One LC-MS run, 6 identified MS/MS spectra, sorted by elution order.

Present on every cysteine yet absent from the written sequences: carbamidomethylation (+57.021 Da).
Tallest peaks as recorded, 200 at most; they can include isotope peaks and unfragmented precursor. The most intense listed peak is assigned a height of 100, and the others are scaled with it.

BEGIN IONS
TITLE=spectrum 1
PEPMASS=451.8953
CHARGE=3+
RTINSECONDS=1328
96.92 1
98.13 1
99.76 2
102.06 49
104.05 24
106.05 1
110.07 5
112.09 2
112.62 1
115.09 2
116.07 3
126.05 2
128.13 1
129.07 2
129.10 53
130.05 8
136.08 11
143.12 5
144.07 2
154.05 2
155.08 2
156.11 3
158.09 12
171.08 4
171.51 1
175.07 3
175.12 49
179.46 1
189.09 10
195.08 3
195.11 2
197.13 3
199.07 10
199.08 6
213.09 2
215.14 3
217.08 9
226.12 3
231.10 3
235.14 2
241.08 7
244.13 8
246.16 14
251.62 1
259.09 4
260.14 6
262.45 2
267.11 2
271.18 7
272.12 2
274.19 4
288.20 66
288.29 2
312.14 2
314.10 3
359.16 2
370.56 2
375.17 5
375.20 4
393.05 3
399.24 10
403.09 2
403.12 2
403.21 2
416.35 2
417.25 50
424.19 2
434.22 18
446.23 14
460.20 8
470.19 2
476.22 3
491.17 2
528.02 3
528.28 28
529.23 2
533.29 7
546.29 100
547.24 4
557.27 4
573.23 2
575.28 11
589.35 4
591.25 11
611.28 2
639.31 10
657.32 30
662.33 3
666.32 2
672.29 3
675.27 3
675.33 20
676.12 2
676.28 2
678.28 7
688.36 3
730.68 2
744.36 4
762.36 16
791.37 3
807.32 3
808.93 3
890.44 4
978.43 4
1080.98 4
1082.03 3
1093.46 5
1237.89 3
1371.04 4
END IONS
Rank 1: AKHEAELEAEAR, probability 98%
Calculated monoisotopic mass: 1352.6684 Da
Precursor error: -3.2 ppm
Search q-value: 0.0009
Annotation: 102.06: Imm-E, 110.07: Imm-H, 112.09: Imm-R-NH3, 158.09: y1-NH3, 175.12: y1, 246.16: y2, 375.20: y3, 446.23: y4, 557.27: y5-H2O, 575.28: y5, 666.32: b6, 688.36: y6, 890.44: b8-H2O

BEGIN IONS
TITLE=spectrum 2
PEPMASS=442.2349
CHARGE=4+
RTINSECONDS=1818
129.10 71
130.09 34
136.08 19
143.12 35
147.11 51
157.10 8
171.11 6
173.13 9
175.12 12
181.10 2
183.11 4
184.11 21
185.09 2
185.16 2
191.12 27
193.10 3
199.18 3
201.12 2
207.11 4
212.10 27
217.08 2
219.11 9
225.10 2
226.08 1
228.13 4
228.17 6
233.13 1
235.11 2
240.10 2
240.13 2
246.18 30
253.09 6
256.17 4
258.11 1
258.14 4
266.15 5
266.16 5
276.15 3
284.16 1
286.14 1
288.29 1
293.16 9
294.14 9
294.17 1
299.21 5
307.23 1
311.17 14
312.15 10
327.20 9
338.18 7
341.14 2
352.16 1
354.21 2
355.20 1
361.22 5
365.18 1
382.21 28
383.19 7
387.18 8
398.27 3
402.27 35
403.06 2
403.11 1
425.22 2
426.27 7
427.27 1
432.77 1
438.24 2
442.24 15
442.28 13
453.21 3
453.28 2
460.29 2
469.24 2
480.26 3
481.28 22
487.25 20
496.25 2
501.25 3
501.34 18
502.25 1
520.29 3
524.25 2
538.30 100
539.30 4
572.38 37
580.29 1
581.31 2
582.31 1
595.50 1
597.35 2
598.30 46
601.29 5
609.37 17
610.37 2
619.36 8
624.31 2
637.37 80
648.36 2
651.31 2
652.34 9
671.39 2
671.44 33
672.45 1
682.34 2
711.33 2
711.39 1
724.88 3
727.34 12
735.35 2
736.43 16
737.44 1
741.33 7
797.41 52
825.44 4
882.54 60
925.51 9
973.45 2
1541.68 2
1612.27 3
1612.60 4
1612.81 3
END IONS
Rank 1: VAFATVDHKPVNPNEK, probability 99%
Calculated monoisotopic mass: 1764.9159 Da
Precursor error: -3.0 ppm
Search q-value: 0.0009
Annotation: 129.10: y1-H2O, 130.09: y1-NH3, 143.12: a2, 147.11: y1, 171.11: b2, 258.14: y2-H2O, 276.15: y2, 469.24: y4-H2O, 487.25: y4, 580.29: y10-H2O++, 601.29: y5, 724.88: y13++, 797.41: y7, 925.51: y8
Probable second peptide in the scan: GVEPYYR, charge 2, m/z 442.22; its peaks: 157.10: b2, 175.12: y1, 286.14: b3, 338.18: y2, 383.19: b4, 501.25: y3, 598.30: y4, 727.34: y5

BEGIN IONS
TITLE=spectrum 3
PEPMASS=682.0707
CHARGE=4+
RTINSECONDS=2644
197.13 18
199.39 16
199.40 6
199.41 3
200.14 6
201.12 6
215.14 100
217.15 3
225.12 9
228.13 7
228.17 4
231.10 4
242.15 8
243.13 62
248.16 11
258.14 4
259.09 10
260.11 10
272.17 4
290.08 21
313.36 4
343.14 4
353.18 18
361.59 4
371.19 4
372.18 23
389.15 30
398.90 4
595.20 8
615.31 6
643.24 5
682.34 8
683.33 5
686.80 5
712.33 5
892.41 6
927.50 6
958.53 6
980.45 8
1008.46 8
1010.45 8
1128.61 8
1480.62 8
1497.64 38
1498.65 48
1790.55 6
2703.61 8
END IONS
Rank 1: LEEIQVCEVKPYEESYNHTETK, probability 90%
Calculated monoisotopic mass: 2724.2589 Da
Precursor error: -1.9 ppm
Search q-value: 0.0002
Annotation: 200.14: int(QV-CO), 215.14: a2, 225.12: b2-H2O, 228.13: int(QV), 228.17: int(VK), 231.10: int(TE), 242.15: int(IQ), 243.13: b2, 248.16: y2, 259.09: int(EE), 260.11: int(VC), 290.08: int(CE), 353.18: int(EIQ-H2O), 371.19: int(EIQ), 372.18: b3, 389.15: int(VCE), 615.31: y5, 712.33: y6-NH3, 892.41: y7, 1480.62: y12-NH3, 1497.64: y12, 1498.65: y12 13C

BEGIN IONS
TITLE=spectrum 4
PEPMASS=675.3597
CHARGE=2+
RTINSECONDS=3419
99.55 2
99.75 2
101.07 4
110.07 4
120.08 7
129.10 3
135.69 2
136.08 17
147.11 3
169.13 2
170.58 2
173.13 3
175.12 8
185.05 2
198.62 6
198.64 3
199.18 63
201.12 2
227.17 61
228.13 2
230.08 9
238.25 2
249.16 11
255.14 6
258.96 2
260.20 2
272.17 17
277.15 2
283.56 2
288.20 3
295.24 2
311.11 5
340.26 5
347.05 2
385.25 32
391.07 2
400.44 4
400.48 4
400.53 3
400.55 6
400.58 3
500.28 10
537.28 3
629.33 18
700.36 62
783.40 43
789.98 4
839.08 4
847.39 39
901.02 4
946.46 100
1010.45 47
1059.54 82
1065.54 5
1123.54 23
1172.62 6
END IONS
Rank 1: ILLYM(ox)AEDLPR, probability 99%
Calculated monoisotopic mass: 1348.7061 Da
Precursor error: -0.9 ppm
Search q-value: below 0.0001
Annotation: 136.08: Imm-Y, 175.12: y1, 199.18: a2, 227.17: b2, 249.16: int(LY-CO), 255.14: y2-NH3, 272.17: y2, 277.15: int(LY), 311.11: int(YM(ox)), 340.26: b3, 385.25: y3, 500.28: y4, 629.33: y5, 700.36: y6, 783.40: y7-CH4SO, 847.39: y7, 946.46: y8-CH4SO, 1010.45: y8, 1059.54: y9-CH4SO, 1123.54: y9, 1172.62: y10-CH4SO

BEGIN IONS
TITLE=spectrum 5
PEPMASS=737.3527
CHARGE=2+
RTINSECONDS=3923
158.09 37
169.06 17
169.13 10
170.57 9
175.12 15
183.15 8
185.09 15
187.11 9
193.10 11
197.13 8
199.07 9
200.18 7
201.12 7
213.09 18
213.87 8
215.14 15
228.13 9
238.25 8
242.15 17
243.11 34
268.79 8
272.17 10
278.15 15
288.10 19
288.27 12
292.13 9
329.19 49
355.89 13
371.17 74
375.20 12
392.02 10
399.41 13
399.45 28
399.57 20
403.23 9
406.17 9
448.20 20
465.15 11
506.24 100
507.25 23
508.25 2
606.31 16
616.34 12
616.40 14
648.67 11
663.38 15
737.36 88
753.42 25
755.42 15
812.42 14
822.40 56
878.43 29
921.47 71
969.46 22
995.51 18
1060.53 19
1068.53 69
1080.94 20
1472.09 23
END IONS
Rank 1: NAGYFVNFIDEGK, probability 90%
Calculated monoisotopic mass: 1472.6936 Da
Precursor error: -1.9 ppm
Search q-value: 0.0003
Annotation: 158.09: a2, 169.06: b2-NH3, 187.11: y2-NH3, 243.11: b3, 292.13: int(AGY), 375.20: int(NFI), 406.17: b4, 448.20: y4, 737.36: prec++, 822.40: y7, 921.47: y8, 1068.53: y9

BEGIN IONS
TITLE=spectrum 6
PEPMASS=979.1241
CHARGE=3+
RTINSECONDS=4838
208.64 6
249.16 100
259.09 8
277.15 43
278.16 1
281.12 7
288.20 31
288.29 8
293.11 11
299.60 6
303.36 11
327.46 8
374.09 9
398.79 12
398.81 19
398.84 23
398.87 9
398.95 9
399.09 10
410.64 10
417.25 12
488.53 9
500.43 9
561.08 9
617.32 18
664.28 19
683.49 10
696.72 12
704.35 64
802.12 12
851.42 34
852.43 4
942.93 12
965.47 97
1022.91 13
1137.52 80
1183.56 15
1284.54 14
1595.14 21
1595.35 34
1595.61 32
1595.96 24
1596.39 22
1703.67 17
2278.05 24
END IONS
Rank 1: YLEEEYIKDLLQNM(ox)GDNFSAEEIR, probability 90%
Calculated monoisotopic mass: 2934.3593 Da
Precursor error: -3.0 ppm
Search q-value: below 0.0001
Annotation: 249.16: a2, 259.09: int(EE), 277.15: b2, 278.16: b2 13C, 288.20: y2, 293.11: int(EY), 417.25: y3, 617.32: y5, 664.28: b5, 704.35: y6, 851.42: y7, 852.43: y7 13C, 965.47: y8, 1137.52: y10, 1183.56: b9, 1284.54: y11

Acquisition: In terms of species, the sample is from Schistosoma mansoni. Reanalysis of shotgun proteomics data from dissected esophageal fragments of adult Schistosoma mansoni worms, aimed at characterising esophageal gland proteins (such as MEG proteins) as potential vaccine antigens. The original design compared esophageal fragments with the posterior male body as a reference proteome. Dissected worm fragments were sonicated, denatured with RapiGest, reduced, alkylated and trypsin-digested; 700 ng of peptides per run were separated over a 90 min gradient on a Q Exactive HF in positive mode with Top16 DDA. Experimental condition: material: esophageal fragment of adult worm; time: adult, 45 days after mouse infection. Digestion protease: trypsin. These spectra were measured on Q Exactive HF.